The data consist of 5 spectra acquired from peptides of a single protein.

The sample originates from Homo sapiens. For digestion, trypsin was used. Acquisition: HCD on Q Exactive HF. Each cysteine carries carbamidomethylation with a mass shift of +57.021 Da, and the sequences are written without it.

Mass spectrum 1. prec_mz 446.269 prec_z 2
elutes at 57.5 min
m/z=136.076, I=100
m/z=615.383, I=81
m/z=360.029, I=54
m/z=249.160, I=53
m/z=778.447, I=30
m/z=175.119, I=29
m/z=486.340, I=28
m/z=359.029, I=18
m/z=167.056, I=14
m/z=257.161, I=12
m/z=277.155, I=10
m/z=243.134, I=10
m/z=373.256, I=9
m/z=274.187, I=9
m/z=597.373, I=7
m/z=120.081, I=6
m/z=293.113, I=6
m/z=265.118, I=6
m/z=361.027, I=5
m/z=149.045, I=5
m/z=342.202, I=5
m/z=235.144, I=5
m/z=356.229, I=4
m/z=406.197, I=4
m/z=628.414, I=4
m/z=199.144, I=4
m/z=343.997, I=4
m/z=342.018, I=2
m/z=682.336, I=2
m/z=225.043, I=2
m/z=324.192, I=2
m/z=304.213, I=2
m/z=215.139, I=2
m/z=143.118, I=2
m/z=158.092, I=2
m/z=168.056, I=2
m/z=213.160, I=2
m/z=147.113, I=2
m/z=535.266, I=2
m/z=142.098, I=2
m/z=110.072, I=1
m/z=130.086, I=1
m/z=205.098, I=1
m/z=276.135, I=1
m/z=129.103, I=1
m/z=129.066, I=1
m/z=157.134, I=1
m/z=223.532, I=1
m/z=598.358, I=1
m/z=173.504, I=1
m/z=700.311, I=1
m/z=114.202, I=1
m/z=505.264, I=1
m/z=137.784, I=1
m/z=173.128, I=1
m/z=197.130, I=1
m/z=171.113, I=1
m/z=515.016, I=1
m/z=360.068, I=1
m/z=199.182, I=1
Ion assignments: y1 +R (175.119) | y2 +V (274.187) | y3 +V (373.256) | y4 +L (486.340) | y5 +E (615.383) | y6 +Y (778.447) | b2 +LY (277.155) | b3 +E (406.197) | y1-17 (158.092) | y2-17 (257.161) | y3-17 (356.229) | y5-18 (597.373) | y5-17 (598.358) | a2 (249.160) | internal VV (199.144) | internal LV (213.160) | internal EL-28 (215.139) | internal EL (243.134) | internal YE-28 (265.118) | internal YE (293.113) | internal ELV-18 (324.192) | internal ELV (342.202) | internal YELV (505.264) | Imm-Y (136.076)
Peptide: LYELVVR [99%]

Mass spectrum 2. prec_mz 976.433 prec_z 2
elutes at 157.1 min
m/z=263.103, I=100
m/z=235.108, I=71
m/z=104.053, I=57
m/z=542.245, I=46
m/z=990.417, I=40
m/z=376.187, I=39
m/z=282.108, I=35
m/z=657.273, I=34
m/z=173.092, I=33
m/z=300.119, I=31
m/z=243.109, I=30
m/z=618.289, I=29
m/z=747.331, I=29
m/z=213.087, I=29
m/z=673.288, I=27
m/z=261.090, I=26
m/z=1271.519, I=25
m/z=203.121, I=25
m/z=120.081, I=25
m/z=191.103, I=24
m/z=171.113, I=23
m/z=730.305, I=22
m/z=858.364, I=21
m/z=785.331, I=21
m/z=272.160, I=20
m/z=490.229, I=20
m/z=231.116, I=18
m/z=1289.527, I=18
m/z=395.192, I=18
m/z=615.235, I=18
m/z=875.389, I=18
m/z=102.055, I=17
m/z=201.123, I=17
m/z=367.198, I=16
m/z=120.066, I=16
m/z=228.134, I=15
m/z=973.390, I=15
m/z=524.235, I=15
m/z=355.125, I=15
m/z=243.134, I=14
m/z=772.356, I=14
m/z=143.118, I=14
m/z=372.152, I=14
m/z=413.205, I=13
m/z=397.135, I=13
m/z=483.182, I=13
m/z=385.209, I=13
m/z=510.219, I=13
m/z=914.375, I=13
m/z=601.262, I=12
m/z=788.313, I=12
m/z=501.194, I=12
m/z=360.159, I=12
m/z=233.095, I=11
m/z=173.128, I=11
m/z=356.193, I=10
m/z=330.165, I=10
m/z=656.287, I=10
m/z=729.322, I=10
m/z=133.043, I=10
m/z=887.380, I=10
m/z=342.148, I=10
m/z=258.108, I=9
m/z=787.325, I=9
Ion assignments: y1 +T (120.066) | y2 +A (191.103) | b2 +DF (263.103) | b3 +L (376.187) | b4 +N (490.229) | b5 +Q (618.289) | b6 +E (747.331) | b8 +GA (875.389) | b9 +D (990.417) | b12 +PDS (1289.527) | y1-18 (102.055) | y2-18 (173.092) | y3-18 (272.160) | b5-17 (601.262) | b6-18 (729.322) | b6-17 (730.305) | b7-17 (787.325) | b8-17 (858.364) | b9-17 (973.390) | b12-18 (1271.519) | a2 (235.108) | internal VA-28 (143.118) | internal VA (171.113) | internal SI-28 (173.128) | internal SI (201.123) | internal MV-28 (203.121) | internal DP (213.087) | internal LN (228.134) | internal MV (231.116) | internal EM-28 (233.095) | internal NQ (243.109) | internal IE (243.134) | internal QE (258.108) | internal EM (261.090) | internal PDS-18 (282.108) | internal PDS (300.119) | internal SIE (330.165) | internal EMV-18 (342.148) | internal LNQ (356.193) | internal EMV (360.159) | internal NQE (372.152) | internal PDSI (413.205) | internal PDSIE (542.245) | internal PDSIEM (673.288) | Imm-M (104.053) | Imm-F (120.081)
Peptide: DFLNQEGADPDSIEMVAT [99%]

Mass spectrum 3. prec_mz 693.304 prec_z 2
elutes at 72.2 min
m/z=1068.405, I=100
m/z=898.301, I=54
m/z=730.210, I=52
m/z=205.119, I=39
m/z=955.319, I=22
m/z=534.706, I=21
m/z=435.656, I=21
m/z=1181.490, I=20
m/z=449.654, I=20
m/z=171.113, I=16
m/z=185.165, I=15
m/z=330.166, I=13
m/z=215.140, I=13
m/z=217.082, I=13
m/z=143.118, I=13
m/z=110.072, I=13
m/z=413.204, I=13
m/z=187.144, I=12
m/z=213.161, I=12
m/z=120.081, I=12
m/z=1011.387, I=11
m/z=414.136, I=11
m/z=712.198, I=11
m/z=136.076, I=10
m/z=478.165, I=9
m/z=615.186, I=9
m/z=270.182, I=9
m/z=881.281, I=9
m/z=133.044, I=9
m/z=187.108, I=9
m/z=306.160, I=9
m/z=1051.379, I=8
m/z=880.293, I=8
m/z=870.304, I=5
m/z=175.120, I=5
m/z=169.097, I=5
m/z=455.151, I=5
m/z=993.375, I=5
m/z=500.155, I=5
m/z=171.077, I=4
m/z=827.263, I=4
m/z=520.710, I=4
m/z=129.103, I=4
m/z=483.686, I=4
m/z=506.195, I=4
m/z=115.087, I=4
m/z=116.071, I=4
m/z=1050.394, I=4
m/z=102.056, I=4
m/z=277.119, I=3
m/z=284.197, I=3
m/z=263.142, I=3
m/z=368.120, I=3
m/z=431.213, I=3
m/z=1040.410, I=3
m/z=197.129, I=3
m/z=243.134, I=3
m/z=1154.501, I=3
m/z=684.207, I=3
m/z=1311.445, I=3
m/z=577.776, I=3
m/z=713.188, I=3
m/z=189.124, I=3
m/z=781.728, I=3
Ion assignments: y2 +VS (205.119) | b4 (500.155) | b5 +D (615.186) | b6 +D (730.210) | b7 +P (827.263) | b7^2+ (414.136) | b8 +A (898.301) | b8^2+ (449.654) | b9 +L (1011.387) | b9^2+ (506.195) | b10 +G (1068.405) | b10^2+ (534.706) | b11 +L (1181.490) | y2-18 (187.108) | b6-18 (712.198) | b8-18 (880.293) | b9-18 (993.375) | b10-18 (1050.394) | a1 (133.044) | a8 (870.304) | a10 (1040.410) | internal LG-28 (143.118) | internal PA (169.097) | internal LG (171.113) | internal LV-28 (185.165) | internal LV (213.161) | internal GLV (270.182) | internal LGL (284.197) | internal HDD (368.120) | internal DSHD (455.151) | Imm-H (110.072)
Peptide: CDSHDDPALGLVS [99%]

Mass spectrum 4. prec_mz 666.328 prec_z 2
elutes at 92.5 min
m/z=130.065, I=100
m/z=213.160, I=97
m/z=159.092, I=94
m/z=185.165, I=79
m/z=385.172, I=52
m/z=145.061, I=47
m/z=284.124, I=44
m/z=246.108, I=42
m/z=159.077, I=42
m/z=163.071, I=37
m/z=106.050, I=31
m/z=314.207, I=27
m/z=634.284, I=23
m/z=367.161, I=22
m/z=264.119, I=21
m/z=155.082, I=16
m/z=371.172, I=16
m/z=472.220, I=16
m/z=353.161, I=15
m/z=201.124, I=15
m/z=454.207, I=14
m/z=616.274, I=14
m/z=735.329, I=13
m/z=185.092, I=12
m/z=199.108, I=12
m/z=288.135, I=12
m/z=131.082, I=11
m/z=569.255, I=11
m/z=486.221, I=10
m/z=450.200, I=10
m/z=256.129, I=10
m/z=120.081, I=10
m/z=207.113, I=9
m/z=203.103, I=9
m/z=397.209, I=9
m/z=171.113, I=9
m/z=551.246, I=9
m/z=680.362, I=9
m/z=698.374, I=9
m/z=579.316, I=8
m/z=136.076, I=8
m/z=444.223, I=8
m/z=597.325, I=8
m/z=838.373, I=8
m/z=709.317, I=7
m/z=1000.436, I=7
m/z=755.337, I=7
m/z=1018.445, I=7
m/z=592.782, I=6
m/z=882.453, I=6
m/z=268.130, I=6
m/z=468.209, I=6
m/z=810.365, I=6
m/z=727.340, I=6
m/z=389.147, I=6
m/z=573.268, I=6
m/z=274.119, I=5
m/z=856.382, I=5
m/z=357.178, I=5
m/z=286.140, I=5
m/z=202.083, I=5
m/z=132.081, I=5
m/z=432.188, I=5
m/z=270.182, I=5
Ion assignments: y1 +S (106.050) | y2 +G (163.071) | y3 +T (264.119) | y4 +W (450.200) | y6 +PS (634.284) | y7 +T (735.329) | y10 +PGE (1018.445) | b2 +LV (213.160) | b3 +T (314.207) | b6 +PGE (597.325) | b7 +T (698.374) | b9 +PS (882.453) | y2-18 (145.061) | y3-18 (246.108) | y4-18 (432.188) | y6-18 (616.274) | y10-18 (1000.436) | b6-18 (579.316) | b7-18 (680.362) | a2 (185.165) | internal TG-28 (131.082) | internal PG (155.082) | internal TG (159.077) | internal TP-28 (171.113) | internal PS (185.092) | internal TP (199.108) | internal VT (201.124) | internal TPG (256.129) | internal TPS-18 (268.130) | internal SW (274.119) | internal PGE (284.124) | internal TPS (286.140) | internal WT (288.135) | internal PSW-18 (353.161) | internal PSW (371.172) | internal TPGE (385.172) | internal TPSW (472.220) | internal PGETPS (569.255) | Imm-W (159.092)
Peptide: LVTPGETPSWTGS [99%]

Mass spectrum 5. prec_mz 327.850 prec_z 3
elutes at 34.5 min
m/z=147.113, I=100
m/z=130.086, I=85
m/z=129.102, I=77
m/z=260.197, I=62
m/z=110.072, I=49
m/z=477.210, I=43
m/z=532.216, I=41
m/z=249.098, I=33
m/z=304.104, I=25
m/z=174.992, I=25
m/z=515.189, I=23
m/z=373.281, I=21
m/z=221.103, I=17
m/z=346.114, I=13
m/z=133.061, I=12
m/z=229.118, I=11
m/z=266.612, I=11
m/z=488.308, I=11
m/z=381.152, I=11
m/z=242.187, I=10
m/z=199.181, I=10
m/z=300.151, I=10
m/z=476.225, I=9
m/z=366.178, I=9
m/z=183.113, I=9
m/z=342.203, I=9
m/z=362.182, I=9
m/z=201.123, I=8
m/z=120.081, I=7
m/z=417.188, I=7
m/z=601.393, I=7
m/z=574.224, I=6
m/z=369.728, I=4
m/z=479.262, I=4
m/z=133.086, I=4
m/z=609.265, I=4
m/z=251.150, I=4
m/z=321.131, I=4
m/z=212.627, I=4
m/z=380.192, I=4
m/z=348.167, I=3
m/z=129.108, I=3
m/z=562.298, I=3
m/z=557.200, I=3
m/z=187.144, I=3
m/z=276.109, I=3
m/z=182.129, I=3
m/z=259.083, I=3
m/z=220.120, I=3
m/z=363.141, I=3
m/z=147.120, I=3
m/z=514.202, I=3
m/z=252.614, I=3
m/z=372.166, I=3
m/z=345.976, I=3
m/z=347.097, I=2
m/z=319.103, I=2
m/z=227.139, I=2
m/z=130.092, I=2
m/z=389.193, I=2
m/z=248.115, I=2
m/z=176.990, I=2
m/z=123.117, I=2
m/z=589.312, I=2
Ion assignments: y1 +K (147.113) | y2 +L (260.197) | y3 +L (373.281) | y3^2+ (187.144) | y4 +D (488.308) | y5 +L (601.393) | y6^2+ +H (369.728) | b3 +DQH (381.152) | b5 +LD (609.265) | y1-18 (129.102) | y1-17 (130.086) | y2-18 (242.187) | b3-18 (363.141) | b4-18 (476.225) | b4-17 (477.210) | internal LD-28 (201.123) | internal LD (229.118) | internal HL (251.150) | internal LDL (342.203) | internal HLD (366.178) | internal HLDL (479.262) | Imm-H (110.072)
Peptide: DQHLDLLK [99%]

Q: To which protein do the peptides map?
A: Laminin subunit beta-2 (LAMB2, P55268).